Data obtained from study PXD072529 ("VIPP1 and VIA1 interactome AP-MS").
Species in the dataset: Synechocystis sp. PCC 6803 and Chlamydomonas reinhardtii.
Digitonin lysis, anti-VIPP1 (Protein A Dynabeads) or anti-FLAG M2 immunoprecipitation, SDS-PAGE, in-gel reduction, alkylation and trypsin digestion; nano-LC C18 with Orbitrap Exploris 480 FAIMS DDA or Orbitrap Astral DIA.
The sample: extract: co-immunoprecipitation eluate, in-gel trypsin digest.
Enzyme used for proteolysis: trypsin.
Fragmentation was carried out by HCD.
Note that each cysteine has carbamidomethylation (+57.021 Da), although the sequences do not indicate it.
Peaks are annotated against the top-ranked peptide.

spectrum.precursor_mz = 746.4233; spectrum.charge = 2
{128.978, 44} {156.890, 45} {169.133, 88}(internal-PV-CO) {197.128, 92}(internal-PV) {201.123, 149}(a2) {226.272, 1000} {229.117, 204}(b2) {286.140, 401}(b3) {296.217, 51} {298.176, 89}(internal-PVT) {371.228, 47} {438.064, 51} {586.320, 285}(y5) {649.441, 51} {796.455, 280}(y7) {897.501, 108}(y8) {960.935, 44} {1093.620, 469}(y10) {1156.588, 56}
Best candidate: DLGLPVTPLPDNLK
Confidence: 0.90
Modifications: none | Elemental formula: C68H114N16O21 | Calculated monoisotopic mass: 1490.8344 Da | Precursor mass error: -1.6 ppm | Share of listed intensity explained: 61% | Bonds covered: 6 of 13 | Precursor neutral mass: 1490.832 Da | Order not shown by the fragments: D1-L2, P5-V6, P8-L9, P10-K14